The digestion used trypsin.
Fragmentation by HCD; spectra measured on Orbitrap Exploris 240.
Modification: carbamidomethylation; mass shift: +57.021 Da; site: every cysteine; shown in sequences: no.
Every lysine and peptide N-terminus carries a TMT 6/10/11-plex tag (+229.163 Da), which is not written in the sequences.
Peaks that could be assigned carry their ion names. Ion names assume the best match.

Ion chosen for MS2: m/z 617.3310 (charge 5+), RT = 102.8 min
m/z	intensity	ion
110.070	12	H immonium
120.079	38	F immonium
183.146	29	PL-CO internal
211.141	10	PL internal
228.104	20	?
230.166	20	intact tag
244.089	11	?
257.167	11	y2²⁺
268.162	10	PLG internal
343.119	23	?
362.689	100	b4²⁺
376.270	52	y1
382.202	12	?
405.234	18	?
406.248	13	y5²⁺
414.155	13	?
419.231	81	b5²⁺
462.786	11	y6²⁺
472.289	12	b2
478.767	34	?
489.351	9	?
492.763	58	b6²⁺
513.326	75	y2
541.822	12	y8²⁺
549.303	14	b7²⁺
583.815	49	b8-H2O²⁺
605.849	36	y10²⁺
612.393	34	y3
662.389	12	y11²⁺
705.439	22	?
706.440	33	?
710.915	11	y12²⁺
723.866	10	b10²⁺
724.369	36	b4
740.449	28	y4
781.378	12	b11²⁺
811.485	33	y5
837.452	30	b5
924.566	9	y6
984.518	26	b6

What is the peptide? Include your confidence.
EIHDLFLSFDDTPLGAASLAQVHK
Confidence in the match: confident, 99%
Other possibilities: none in contention

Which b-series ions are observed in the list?
b2, b4, b5, b6, b7, b10 and b11.